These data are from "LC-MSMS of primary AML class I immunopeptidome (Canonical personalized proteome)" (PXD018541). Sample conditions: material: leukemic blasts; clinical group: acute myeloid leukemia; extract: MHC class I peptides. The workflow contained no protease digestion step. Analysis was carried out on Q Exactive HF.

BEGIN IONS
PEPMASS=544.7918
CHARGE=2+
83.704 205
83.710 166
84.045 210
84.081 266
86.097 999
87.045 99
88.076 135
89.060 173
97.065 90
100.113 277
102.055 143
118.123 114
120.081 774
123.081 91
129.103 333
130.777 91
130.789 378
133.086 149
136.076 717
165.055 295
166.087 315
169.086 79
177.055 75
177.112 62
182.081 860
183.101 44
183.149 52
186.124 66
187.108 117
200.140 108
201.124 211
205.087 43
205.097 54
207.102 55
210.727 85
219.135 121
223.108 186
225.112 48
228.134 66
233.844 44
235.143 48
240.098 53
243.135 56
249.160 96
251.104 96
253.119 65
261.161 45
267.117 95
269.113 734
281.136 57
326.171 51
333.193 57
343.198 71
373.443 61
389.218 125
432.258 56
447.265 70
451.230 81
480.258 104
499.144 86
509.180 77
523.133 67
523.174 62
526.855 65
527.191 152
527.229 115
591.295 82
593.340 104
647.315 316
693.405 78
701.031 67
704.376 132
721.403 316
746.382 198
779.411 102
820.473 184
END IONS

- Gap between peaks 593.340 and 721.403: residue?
  Observed difference: 128.063. Matching residue: glutamine (Q). Residue mass: 128.059.

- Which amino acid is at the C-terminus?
  Tyrosine [Y].

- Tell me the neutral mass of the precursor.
  Neutral mass = 2 × (m/z − 1.00728) = 1087.569 Da.

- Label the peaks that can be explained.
  m/z 182.081: y1 +Y
m/z 269.113: y2 +S
m/z 205.097: b2 +FG
m/z 333.193: b3 +K
m/z 480.258: b4 +F
m/z 593.340: b5 +I
m/z 721.403: b6 +Q
m/z 820.473: b7 +V
m/z 251.104: y2-H2O
m/z 704.376: b6-NH3
m/z 693.405: a6
m/z 186.124: internal GK
m/z 187.108: internal VS
m/z 200.140: internal QV-CO
m/z 228.134: internal QV
m/z 261.161: internal FI
m/z 389.218: internal FIQ
m/z 84.045: immonium Q-NH3
m/z 84.081: immonium K-NH3
m/z 86.097: immonium L/I
m/z 120.081: immonium F
m/z 136.076: immonium Y

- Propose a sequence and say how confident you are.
  FGKFIQVSY
Reliability: 0.99

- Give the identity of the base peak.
  m/z: 86.097 | Ion: immonium L/I | Description: the immonium ion of leucine or isoleucine

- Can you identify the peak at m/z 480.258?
  The m/z 480.258 peak is b4, meaning the first 4 residues (FGKF), charge 1+.

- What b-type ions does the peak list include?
  b2, b3, b4, b5, b6 and b7.